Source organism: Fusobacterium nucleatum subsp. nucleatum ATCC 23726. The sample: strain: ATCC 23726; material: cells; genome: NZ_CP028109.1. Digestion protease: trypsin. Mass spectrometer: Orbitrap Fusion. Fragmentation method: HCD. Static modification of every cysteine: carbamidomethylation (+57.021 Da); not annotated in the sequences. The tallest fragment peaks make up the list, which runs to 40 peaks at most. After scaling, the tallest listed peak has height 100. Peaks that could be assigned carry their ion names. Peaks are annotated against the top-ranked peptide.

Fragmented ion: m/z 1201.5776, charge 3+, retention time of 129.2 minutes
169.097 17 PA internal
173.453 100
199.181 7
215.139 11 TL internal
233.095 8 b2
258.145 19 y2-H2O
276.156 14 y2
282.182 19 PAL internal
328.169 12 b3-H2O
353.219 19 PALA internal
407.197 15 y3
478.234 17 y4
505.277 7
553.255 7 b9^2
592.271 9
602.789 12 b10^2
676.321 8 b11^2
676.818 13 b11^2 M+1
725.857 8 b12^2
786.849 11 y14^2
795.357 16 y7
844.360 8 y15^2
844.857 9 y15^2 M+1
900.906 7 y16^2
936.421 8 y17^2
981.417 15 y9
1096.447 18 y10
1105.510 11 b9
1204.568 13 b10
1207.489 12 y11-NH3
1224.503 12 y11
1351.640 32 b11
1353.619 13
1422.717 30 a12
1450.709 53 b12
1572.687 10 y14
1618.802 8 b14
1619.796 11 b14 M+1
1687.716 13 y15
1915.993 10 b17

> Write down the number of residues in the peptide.
Residue count: 32.

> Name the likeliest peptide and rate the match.
MTLLDDMREVFVPALALN[Deamidated]GYKQDADSTEAMEK [very strong, 99%]

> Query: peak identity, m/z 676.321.
The m/z 676.321 peak is b11^2, meaning the first 11 residues (MTLLDDMREVF), charge 2+.

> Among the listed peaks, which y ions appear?
y2, y3, y4, y7, y9, y10, y11, y14, y15, y16 and y17.

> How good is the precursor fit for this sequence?
The calculated m/z equals 1201.5736; accordingly, the error equals +3.3 ppm.

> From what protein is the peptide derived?
ABC transporter, solute-binding protein (potD, D5RAM6), residues 160 to 191.